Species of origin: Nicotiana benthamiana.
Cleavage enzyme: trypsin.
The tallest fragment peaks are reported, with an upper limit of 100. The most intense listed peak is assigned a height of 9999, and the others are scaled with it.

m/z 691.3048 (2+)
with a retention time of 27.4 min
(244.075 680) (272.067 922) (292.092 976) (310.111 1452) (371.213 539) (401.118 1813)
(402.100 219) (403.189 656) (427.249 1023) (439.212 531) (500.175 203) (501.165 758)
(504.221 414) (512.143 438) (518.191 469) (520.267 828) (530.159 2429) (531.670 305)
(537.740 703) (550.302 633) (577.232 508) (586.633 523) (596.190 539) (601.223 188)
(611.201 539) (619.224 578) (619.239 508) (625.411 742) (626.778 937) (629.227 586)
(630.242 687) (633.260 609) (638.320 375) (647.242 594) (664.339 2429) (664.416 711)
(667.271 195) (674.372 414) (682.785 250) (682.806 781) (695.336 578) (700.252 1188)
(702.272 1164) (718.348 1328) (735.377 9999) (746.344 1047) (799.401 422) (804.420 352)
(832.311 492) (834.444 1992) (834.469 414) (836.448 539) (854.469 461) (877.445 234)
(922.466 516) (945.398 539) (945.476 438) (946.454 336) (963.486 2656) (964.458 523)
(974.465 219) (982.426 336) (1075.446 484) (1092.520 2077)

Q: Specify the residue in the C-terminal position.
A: Arginine, i.e. R.

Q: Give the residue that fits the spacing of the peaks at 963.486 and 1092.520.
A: The gap amounts to 129.034; the matching residue is glutamate (E) at residue mass 129.043.

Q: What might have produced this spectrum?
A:
  EC[+57.0215]EEVANLFDR	99%

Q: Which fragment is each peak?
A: 550.302 -> y(4) | 664.339 -> y(5) +N | 735.377 -> y(6) +A | 834.444 -> y(7) +V | 963.486 -> y(8) +E | 1092.520 -> y(9) +E | 626.778 -> y(10)^2 +C[+57.0215] | 647.242 -> b(5) | 832.311 -> b(7) +AN | 945.398 -> b(8) +L | 718.348 -> y(6)-NH3 | 945.476 -> y(8)-H2O | 946.454 -> y(8)-NH3 | 272.067 -> b(2)-H2O | 401.118 -> b(3)-H2O | 530.159 -> b(4)-H2O | 629.227 -> b(5)-H2O | 700.252 -> b(6)-H2O | 1075.446 -> b(9)-NH3 | 619.239 -> a(5) | 682.785 -> prec-NH3^2 | 518.191 -> internal-C[+57.0215]EEV

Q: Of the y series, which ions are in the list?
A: y4, y5, y6, y7, y8, y9 and y10.